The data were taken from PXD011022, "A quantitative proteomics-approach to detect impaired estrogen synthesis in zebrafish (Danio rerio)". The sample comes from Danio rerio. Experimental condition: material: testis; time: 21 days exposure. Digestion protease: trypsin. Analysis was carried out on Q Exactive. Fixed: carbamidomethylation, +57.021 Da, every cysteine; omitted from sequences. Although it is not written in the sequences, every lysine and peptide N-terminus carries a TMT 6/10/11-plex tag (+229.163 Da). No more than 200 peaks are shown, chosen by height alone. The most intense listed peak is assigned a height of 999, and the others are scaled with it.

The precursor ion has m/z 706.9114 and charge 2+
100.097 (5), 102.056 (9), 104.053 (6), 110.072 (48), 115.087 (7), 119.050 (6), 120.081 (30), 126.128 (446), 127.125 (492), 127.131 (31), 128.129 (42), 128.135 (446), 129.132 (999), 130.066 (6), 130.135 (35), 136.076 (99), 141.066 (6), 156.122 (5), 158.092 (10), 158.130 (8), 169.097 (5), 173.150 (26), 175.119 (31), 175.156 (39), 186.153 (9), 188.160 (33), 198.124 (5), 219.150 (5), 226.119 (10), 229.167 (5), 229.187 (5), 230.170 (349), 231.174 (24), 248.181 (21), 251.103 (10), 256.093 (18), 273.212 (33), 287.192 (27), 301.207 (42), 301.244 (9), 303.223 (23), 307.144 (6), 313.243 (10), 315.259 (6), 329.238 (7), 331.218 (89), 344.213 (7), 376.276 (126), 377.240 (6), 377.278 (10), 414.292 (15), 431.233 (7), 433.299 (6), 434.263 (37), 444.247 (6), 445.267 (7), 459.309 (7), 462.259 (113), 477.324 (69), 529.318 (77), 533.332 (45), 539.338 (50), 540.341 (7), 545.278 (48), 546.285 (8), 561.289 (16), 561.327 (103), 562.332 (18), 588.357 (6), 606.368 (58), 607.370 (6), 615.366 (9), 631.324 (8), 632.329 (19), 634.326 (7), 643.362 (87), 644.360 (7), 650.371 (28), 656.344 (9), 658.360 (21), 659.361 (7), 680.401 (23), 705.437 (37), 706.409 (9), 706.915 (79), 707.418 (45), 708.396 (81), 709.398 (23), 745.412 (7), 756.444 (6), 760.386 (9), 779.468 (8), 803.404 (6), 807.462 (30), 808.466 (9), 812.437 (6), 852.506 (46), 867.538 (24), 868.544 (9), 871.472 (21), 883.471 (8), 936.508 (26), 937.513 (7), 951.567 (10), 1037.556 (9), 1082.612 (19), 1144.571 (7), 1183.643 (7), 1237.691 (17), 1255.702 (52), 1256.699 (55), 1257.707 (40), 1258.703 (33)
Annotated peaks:
- 102.056: immonium E
- 104.053: immonium M
- 120.081: immonium F
- 126.128: tag reporter
- 127.125: tag reporter
- 127.131: tag reporter
- 128.129: tag reporter
- 128.135: tag reporter
- 129.132: tag reporter
- 130.135: tag reporter
- 230.170: whole tag
- 231.174: whole tag iso1
- 303.223: a(1)
- 331.218: b(1)
- 344.213: y(4)-H2O++
- 376.276: y(1)
- 377.278: y(1) iso1
- 434.263: a(2)
- 444.247: b(2)-H2O
- 459.309: y(2)-H2O
- 462.259: b(2)
- 477.324: y(2)
- 533.332: a(3)
- 561.327: b(3)
- 562.332: b(3) iso1
- 588.357: y(3)-H2O
- 606.368: y(3)
- 607.370: y(3) iso1
- 706.915: precursor++
- 707.418: precursor++ iso1
- 779.468: a(5)
- 807.462: b(5)
- 808.466: b(5) iso1
- 852.506: y(5)
- 936.508: b(6)
- 937.513: b(6) iso1
- 951.567: y(6)
- 1037.556: b(7)
- 1082.612: y(7)
Match: TMVFVETK, confident
Modifications: only the fixed ones; Chemical formula: C59[13C]8H111N11[15N]2O17S; Calculated monoisotopic mass: 1411.8151 Da; Error: -4.8 ppm; Explained intensity: 72%; Cleavages seen: 6 of 7; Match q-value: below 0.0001; Species: Danio rerio; Neutral mass: 1411.808 Da